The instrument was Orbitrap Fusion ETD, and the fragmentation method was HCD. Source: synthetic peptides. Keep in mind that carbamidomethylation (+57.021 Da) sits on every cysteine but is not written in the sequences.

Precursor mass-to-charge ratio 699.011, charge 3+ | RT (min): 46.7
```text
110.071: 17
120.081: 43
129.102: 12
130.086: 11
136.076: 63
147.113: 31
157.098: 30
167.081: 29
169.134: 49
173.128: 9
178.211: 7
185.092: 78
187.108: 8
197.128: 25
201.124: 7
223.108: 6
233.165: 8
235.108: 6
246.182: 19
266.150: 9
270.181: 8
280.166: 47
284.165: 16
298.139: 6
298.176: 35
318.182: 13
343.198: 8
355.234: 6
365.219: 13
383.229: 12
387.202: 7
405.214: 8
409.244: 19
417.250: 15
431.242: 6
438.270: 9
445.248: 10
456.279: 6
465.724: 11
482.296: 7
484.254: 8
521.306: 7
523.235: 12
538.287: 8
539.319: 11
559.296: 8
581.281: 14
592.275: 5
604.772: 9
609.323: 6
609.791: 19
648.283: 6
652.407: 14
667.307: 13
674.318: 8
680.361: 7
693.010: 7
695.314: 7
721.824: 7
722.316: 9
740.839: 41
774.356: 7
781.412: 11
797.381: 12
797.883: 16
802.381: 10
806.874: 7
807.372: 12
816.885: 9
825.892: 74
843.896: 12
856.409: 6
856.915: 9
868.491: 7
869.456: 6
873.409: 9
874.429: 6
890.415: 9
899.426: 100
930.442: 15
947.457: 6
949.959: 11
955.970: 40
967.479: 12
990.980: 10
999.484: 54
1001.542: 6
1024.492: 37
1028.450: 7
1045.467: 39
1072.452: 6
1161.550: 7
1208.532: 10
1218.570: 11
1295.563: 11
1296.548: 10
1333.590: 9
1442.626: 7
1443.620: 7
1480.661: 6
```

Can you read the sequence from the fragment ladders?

Precursor neutral mass is 2094.011 Da (m/z 699.011, charge state 3+).

y ladder, starting at 19.018 for water plus a proton, read from the C-terminus:
y1 147.113: +128.095 = K
y2 246.182: +99.069 = V
y3 409.244: +163.062 = Y
y4 538.287: +129.043 = E
y5 609.323: +71.036 = A
y6 680.361: +71.038 = A
y7 781.412: +101.051 = T
y? 967.479: +186.067 = a gap consistent with W, or A + D, or E + G
y? 1024.492: +57.013 = G
y? 1161.550: +137.058 = H
y? 1218.570: +57.020 = G
y? 1333.590: +115.020 = D
y? 1480.661: +147.071 = F
Whole peptide (MH+) minus the last y ion: 614.36 = an unread stretch

b series from the N-terminal end, starting value H+ (1.007):
b2 185.092: +184.085 = a gap consistent with P + S
b3 298.176: +113.084 = L/I
b4 445.248: +147.072 = F

The complement of y 1480.661 lies 170.12 from b 445.248: a gap consistent with A + V, or G + L/I

Result: {184.085}LF{170.12}FDGHG{186.067}TAAEYVK, incomplete where a mass is shown. I and L are not distinguished.

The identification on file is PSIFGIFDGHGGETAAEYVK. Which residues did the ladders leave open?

PS weighs 184.085, for the gap of 184.085.
GI weighs 170.106, for the gap of 170.12.
GE weighs 186.064, for the gap of 186.067.
Peptide mass: 2094.006 Da (calculated).

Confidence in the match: 99%
What each peak is: 110.071 -> immonium H, 120.081 -> immonium F, 129.102 -> y1-H2O, 130.086 -> y1-NH3, 136.076 -> immonium Y, 147.113 -> y1, 157.098 -> a2, 167.081 -> b2-H2O, 173.128 -> int. SI-CO, 185.092 -> b2, 201.124 -> int. SI, 246.182 -> y2, 270.181 -> a3, 280.166 -> b3-H2O, 298.176 -> b3, 318.182 -> int. IFG, 405.214 -> int. SIFG, 409.244 -> y3, 417.250 -> a4, 445.248 -> b4, 538.287 -> y4, 581.281 -> y11++, 609.323 -> y5, 609.791 -> y12++, 667.307 -> y13++, 680.361 -> y6, 693.010 -> p-H2O+++, 740.839 -> y14++, 781.412 -> y7, 797.381 -> y15++, 797.883 -> y15++ M+1, 816.885 -> y16-H2O++, 825.892 -> y16++, 843.896 -> b17++, 890.415 -> y17-H2O++, 899.426 -> y17++, 947.457 -> y18-NH3++, 955.970 -> y18++, 967.479 -> y9, 990.980 -> y19-NH3++, 999.484 -> y19++, 1024.492 -> y10, 1161.550 -> y11, 1218.570 -> y12, 1333.590 -> y13, 1480.661 -> y14